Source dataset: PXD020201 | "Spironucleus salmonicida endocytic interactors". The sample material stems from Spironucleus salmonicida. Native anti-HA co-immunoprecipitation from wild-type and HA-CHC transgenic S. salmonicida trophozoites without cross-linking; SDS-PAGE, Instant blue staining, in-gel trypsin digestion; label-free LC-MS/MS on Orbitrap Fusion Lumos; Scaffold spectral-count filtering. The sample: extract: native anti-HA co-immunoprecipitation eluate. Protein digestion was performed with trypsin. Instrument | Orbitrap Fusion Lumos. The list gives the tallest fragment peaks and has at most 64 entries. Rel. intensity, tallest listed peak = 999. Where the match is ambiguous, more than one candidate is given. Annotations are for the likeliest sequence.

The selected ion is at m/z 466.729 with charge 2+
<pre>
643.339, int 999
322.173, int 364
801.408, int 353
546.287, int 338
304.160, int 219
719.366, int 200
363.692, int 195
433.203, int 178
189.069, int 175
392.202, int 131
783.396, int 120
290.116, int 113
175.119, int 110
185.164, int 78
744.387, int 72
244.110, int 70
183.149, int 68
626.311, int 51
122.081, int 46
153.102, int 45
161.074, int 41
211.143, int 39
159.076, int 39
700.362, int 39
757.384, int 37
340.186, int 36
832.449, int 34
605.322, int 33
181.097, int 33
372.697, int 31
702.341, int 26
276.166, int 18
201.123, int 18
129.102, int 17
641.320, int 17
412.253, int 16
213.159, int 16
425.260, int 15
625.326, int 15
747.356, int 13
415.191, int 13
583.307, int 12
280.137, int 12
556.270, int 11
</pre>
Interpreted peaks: 175.119 = y1 +R; 304.160 = y2 +E; 433.203 = y3 +E; 546.287 = y4 +L; 643.339 = y5 +P; 322.173 = y5(2+); 744.387 = y6 +T; 372.697 = y6(2+); 801.408 = y7 +G; 189.069 = b2 +MG; 290.116 = b3 +T; 415.191 = y3-H2O; 625.326 = y5-H2O; 626.311 = y5-NH3; 363.692 = y6-H2O(2+); 783.396 = y7-H2O; 392.202 = y7-H2O(2+); 161.074 = a2; 159.076 = int(GT); 183.149 = int(PL-CO); 211.143 = int(PL); 340.186 = int(PLE)
Ranking:
- MGTPLEER, 0.99
Mods: none | Chemical formula: C38H65N11O14S | Calculated monoisotopic mass: 931.4433 Da | Matched intensity: 82% | Backbone bonds with an ion: 7 of 7 | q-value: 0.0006 | Protein: Dynein heavy chain (SS50377_13758, V6LR57) | Species: Spironucleus salmonicida | Residues the ladder does not order: none